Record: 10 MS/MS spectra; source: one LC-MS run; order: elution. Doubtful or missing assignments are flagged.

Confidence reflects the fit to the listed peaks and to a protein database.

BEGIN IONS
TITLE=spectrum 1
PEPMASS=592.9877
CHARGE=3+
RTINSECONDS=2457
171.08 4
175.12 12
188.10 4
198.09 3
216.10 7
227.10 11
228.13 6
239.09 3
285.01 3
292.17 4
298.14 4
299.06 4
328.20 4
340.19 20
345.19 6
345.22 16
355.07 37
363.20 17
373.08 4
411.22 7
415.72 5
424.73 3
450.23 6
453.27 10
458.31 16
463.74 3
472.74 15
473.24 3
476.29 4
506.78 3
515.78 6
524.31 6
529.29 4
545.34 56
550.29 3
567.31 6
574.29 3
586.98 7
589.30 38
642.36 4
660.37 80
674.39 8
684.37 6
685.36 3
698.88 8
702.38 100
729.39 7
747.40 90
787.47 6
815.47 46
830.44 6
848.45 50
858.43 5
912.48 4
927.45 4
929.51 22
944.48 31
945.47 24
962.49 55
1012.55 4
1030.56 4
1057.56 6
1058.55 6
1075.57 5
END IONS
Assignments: y1 (175.12), y2 (345.22), y3 (458.31), y4 (545.34), y5 (660.37), y6 (747.40), y7 (848.45), y7^2 (424.73), y8 (962.49), y9 (1075.57), b2 (292.17), b3 (363.20), b5 (589.30), b6 (702.38), b7 (815.47), b8 (929.51), b9 (1030.56), b9^2 (515.78), y2-NH3 (328.20), y5-H2O (642.36), y6-H2O (729.39), y7-H2O (830.44), y7-H2O^2 (415.72), y8-H2O (944.48), y8-NH3 (945.47), y8-H2O^2 (472.74), y8-NH3^2 (473.24), y9-H2O (1057.56), y9-NH3 (1058.55), y9-H2O^2 (529.29), y12-H2O^2 (698.88), b3-H2O (345.19), b6-H2O (684.37), b6-NH3 (685.36), b8-NH3 (912.48), b9-H2O (1012.55), b9-H2O^2 (506.78), b10-H2O^2 (550.29), a6 (674.39), a7 (787.47), parent-H2O^3 (586.98), internal NT-CO (188.10), internal NT-H2O (198.09), internal NT (216.10), internal PE (227.10), internal LN (228.13), internal APE (298.14), internal PEL (340.19), internal APEL (411.22), internal PELL (453.27), internal PELLN (567.31)
Likeliest peptide: KYAPELLNTSDSLK(+42.01)R - fairly confident
Mods: acetylation on K14
Monoisotopic mass: 1775.9418 Da
Species: Saccharomyces cerevisiae

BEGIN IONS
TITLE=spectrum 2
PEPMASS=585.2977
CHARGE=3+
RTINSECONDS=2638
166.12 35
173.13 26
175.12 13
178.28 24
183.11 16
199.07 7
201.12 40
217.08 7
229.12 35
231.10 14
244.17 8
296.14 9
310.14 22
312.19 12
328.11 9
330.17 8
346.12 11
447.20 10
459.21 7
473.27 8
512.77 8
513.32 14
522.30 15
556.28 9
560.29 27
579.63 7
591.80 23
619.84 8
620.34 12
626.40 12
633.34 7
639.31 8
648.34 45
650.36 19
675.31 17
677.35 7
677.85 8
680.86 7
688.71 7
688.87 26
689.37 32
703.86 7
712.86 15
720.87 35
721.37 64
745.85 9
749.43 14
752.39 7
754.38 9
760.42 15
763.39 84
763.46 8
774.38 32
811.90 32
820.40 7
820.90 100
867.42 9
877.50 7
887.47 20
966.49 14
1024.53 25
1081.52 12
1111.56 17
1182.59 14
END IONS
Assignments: y2 (310.14), y3 (447.20), y4 (560.29), y5 (675.31), y6 (774.38), y7 (887.47), y8 (1024.53), y8^2 (512.77), y9 (1111.56), y9^2 (556.28), y10 (1182.59), y10^2 (591.80), y11^2 (648.34), y12^2 (712.86), y13^2 (763.39), y14^2 (820.90), b2 (229.12), b3 (330.17), b4 (459.21), b8 (867.42), y12-H2O^2 (703.86), y13-H2O^2 (754.38), y14-H2O^2 (811.90), a2 (201.12), internal DT-H2O (199.07), internal DT (217.08), internal TE (231.10), internal ASH (296.14), internal DTE-H2O (328.11), internal DTE (346.12)
Likeliest peptide: IDTELASHIVDLHM(+31.99)K - fairly confident
Mods: dioxidation on M14
Monoisotopic mass: 1752.8716 Da
Species: Saccharomyces cerevisiae

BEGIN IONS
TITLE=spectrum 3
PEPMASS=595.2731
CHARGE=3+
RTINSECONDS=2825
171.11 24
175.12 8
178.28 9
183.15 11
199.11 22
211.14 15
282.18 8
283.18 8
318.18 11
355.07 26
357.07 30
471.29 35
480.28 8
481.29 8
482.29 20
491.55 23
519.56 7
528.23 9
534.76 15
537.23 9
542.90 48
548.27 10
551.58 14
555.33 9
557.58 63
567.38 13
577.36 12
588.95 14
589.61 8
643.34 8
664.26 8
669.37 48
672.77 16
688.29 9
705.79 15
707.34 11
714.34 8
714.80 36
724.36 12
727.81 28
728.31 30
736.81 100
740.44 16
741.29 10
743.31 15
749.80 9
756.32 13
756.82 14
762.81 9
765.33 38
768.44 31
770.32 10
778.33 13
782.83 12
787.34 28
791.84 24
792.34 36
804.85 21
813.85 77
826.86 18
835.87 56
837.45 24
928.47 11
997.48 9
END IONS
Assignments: y3 (318.18), y5 (548.27), y12^2 (688.29), y13^2 (736.81), y13^3 (491.55), y14^2 (787.34), y15^2 (835.87), y15^3 (557.58), b2 (211.14), b5 (480.28), y13-H2O^2 (727.81), y13-NH3^2 (728.31), y14-H2O^2 (778.33), y15-H2O^2 (826.86), a2 (183.15), internal PAI (282.18), internal PTPAIY (643.34)
Likeliest peptide: IPTPAIYPTEDTEGNK, carrying a calcium ion in place of two protons (+37.947 Da) at an undetermined site - tentative

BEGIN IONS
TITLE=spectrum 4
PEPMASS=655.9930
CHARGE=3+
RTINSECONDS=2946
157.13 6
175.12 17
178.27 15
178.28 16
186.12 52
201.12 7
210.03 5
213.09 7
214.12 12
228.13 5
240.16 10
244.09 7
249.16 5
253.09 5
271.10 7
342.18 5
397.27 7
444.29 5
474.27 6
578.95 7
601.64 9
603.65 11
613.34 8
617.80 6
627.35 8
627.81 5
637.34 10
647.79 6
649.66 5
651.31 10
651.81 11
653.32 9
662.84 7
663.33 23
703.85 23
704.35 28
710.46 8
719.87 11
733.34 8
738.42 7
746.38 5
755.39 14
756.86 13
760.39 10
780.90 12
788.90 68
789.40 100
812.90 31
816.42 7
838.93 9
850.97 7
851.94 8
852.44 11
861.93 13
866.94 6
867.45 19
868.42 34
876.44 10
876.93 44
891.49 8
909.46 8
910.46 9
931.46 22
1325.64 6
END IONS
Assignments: y11^2 (627.81), y12 (1325.64), y12^2 (663.33), y13^2 (719.87), y14^2 (755.39), y15^2 (812.90), y16^2 (876.93), b2 (214.12), b3 (342.18), y14-H2O^2 (746.38), y16-NH3^2 (868.42), a2 (186.12)
Likeliest peptide: NVQDAIADAEQ(+0.98)RGEHALK - tentative

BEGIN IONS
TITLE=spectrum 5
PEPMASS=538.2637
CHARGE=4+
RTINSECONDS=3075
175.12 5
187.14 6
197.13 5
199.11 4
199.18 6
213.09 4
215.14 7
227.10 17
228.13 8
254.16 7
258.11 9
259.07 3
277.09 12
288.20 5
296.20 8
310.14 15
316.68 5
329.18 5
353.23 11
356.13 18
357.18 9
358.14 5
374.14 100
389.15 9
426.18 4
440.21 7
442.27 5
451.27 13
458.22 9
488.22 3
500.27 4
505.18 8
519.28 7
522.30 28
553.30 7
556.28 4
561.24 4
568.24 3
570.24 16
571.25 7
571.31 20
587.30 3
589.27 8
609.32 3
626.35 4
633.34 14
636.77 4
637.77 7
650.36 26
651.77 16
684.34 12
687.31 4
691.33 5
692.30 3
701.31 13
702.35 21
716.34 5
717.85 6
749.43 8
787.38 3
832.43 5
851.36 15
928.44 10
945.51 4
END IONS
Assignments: y1 (175.12), y2 (288.20), y3 (451.27), y4 (522.30), y5 (650.36), y6 (749.43), y12^2 (717.85), b2 (254.16), b3 (353.23), b4 (500.27), b5 (587.30), b6 (716.34), b7 (787.38), b10^2 (570.24), b11^2 (651.77), b12^2 (701.31), y5-NH3 (633.34), b10-H2O^2 (561.24), b12-H2O^2 (692.30)
Likeliest peptide: RPVM(+15.99)SEAVNDYVVQAYIR with an aluminium ion in place of three protons (+23.958 Da) (unlocalised) - fairly confident
Species: Saccharomyces cerevisiae

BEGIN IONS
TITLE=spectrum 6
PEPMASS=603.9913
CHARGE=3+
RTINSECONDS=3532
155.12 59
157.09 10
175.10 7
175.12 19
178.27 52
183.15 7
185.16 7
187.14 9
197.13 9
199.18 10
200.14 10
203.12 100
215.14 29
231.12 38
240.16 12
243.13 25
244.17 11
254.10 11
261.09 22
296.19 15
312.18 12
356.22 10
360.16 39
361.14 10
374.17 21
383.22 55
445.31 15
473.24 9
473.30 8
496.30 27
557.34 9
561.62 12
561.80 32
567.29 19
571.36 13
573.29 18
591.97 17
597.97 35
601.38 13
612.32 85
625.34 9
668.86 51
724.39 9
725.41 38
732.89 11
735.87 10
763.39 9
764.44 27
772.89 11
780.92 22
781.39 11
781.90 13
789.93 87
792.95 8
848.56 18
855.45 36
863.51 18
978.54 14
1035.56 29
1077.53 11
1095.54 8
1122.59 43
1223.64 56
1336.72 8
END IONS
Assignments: y5 (601.38), y6 (764.44), y7 (863.51), y8 (978.54), y9 (1035.56), y10 (1122.59), y10^2 (561.80), y11 (1223.64), y11^2 (612.32), y12 (1336.72), y12^2 (668.86), y13^2 (725.41), y14^2 (789.93), y15^2 (855.45), b2 (231.12), b3 (360.16), b4 (473.24), y2-H2O (200.14), y14-H2O^2 (780.92), a2 (203.12), internal IT-CO (187.14), internal IT-H2O (197.13), internal IT (215.14), internal EL (243.13), internal ME (261.09), internal ELI (356.22), internal TSGD (361.14), internal MEL (374.17)
Likeliest peptide: VMELITSGDVYNRLAK as its M+1 isotope - confident
Mods: none
Monoisotopic mass: 1807.9502 Da
Species: Saccharomyces cerevisiae

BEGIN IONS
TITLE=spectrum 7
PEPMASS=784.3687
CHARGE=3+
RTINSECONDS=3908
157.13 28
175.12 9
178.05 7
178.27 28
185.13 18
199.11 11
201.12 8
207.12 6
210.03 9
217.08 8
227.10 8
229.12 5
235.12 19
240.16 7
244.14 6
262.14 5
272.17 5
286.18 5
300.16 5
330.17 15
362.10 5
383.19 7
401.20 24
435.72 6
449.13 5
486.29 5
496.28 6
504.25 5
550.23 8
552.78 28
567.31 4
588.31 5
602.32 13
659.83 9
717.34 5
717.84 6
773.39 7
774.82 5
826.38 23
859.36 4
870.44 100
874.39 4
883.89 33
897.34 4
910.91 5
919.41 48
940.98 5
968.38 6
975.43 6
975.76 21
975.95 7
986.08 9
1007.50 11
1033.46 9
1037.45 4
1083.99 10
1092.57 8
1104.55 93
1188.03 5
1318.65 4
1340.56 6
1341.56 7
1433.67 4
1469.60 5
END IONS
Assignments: y1 (175.12), y2 (244.14), y6 (588.31), y8 (773.39), y9 (870.44), y9^2 (435.72), y10 (1007.50), y10^2 (504.25), y11 (1104.55), y11^2 (552.78), y12^2 (602.32), y13 (1318.65), y13^2 (659.83), y14 (1433.67), y14^2 (717.34), y16^2 (826.38), y17^2 (883.89), y18^2 (919.41), y19^2 (975.95), y21^2 (1083.99), b2 (185.13), b3 (286.18), b4 (401.20), b4-H2O (383.19), b5-H2O (496.28), b6-H2O (567.31), a2 (157.13), internal DL-CO (201.12), internal PH-CO (207.12), internal TD (217.08), internal DL (229.12), internal PH (235.12), internal DLA (300.16), internal LTD (330.17), internal MDD (362.10), internal DSMD (449.13), y14^2 13C (717.84)
Likeliest peptide: ALTDLADSMDDVPHPNASAVSS(-18.01)R - leaning; or ALTDLADSMDDVPHPNAS(-18.01)AVSSR - doubtful; or ALTDLADSMDDVPHPNASAVS(-18.01)SR - doubtful
Same sequence; the site is what is uncertain.
Species: Saccharomyces cerevisiae

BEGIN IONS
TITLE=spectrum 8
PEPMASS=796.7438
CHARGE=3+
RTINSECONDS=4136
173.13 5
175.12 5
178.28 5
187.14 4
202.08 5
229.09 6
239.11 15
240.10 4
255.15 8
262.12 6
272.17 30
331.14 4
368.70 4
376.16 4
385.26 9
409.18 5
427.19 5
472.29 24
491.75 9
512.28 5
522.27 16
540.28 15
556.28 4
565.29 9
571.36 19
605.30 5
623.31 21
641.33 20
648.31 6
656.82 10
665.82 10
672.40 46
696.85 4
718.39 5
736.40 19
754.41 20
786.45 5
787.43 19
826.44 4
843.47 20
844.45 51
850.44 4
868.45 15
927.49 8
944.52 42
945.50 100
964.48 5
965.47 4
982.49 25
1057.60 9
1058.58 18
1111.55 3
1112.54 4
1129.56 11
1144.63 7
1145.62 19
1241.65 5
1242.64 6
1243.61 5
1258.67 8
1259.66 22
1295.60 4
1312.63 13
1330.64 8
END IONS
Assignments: y1 (175.12), y2 (272.17), y3 (385.26), y4 (472.29), y5 (571.36), y6 (672.40), y7 (787.43), y8 (844.45), y9 (945.50), y10 (1058.58), y11 (1145.62), y12 (1259.66), b2 (239.11), b4 (427.19), b5 (540.28), b6 (641.33), b7 (754.41), b8 (868.45), b9 (982.49), b9^2 (491.75), b10 (1129.56), b10^2 (565.29), b11 (1243.61), b12 (1330.64), b12^2 (665.82), y2-NH3 (255.15), y8-H2O (826.44), y9-H2O (927.49), y12-H2O (1241.65), y12-NH3 (1242.64), b4-H2O (409.18), b5-H2O (522.27), b6-H2O (623.31), b7-H2O (736.40), b7-H2O^2 (368.70), b8-H2O (850.44), b9-H2O (964.48), b9-NH3 (965.47), b10-H2O (1111.55), b10-NH3 (1112.54), b10-H2O^2 (556.28), b12-H2O (1312.63), b12-H2O^2 (656.82), a5 (512.28), internal NS (202.08), internal NN (229.09), internal NF (262.12), internal NNF (376.16)
Likeliest peptide: HTTSITINNFNSITGN(+0.98)TVSLPR - confident
Mods: deamidation on N16
Monoisotopic mass: 2387.2081 Da
Species: Saccharomyces cerevisiae

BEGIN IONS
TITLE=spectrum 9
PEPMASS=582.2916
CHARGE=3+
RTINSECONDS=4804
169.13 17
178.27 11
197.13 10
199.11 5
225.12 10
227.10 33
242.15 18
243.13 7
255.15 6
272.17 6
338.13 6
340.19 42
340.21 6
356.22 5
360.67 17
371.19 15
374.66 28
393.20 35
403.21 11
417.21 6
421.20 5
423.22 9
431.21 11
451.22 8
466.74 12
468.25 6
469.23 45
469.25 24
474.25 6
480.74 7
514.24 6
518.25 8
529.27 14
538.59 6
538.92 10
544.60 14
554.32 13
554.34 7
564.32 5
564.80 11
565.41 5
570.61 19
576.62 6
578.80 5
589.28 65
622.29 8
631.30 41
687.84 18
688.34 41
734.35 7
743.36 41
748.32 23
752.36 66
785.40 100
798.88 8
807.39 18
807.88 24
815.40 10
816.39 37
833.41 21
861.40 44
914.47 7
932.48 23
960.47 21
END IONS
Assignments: y2 (272.17), y3 (403.21), y5 (589.28), y6 (688.34), y7 (785.40), y7^2 (393.20), y11^2 (631.30), y12^2 (687.84), y13^2 (752.36), y14^2 (816.39), y14^3 (544.60), b2 (242.15), b3 (371.19), b6 (748.32), b7 (861.40), b8 (960.47), y2-NH3 (255.15), y4-H2O (514.24), y11-H2O^2 (622.29), y13-H2O^2 (743.36), y14-H2O^2 (807.39), y14-NH3^2 (807.88), b2-NH3 (225.12), a7 (833.41), a8 (932.48), parent-NH3^3 (576.62), internal VP-CO (169.13), internal VP (197.13), internal EI (243.13), internal EIP (340.19), internal QEIP (468.25)
Likeliest peptide: LQEIPELVPVGEMPR + a calcium ion in place of two protons (+37.947 Da) (site open) - fairly confident
Species: Saccharomyces cerevisiae

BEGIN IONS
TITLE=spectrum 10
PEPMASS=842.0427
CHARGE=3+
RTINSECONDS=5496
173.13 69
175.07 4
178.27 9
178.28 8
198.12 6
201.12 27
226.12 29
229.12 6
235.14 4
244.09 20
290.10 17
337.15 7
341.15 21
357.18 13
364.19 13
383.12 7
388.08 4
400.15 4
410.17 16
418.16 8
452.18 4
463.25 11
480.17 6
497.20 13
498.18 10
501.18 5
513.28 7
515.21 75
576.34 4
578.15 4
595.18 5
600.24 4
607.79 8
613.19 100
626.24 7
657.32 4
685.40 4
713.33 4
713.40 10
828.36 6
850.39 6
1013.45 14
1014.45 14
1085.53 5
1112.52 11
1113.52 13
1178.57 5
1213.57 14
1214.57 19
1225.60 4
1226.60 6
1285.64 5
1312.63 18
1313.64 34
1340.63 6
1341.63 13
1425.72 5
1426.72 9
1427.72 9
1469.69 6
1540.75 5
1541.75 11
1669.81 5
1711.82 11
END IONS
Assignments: y3 (388.08), y5 (613.19), b2 (201.12), b3 (364.19), b4 (463.25), b5 (576.34), b6 (713.40), b10 (1213.57), b11 (1312.63), b12 (1425.72), b13 (1540.75), y2-H3PO4 (175.07), y3-H3PO4 (290.10), y4-H3PO4 (418.16), y5-H3PO4 (515.21), y5-H2O (595.18), a2 (173.13), a6 (685.40), internal PQ-CO (198.12), internal PQ (226.12), internal EV (229.12), internal DQ (244.09), internal PQD (341.15), internal LDQ (357.18), internal PNC(+57.02)E (501.18), internal YVIH (513.28), internal PNC(+57.02)EV (600.24), internal PNC(+57.02)EVL (713.33), b10 13C (1214.57), b11 13C (1313.64), b12 13C (1426.72), b12 13C2 (1427.72), b13 13C (1541.75)
Likeliest peptide: TVYVIHPNC(+57.02)EVLDQLEPQDS(+79.97)S as its M+1 isotope - fairly confident
Mods: carbamidomethylation on C9 and phosphorylation on S20
Monoisotopic mass: 2522.1036 Da
Species: Saccharomyces cerevisiae

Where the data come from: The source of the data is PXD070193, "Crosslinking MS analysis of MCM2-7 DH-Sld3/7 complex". The origin of the sample is Saccharomyces cerevisiae. Recorded for this sample: run type: fraction series; material: purified MCM2-7 double hexamer-Sld3/Sld7 protein complex; treatment: BS3 crosslinking; dose: 5 mM BS3; extract: tryptic peptides, size exclusion enriched crosslinked peptides; fraction: SEC fraction 9. Enzyme: trypsin. Run on Orbitrap Fusion Lumos.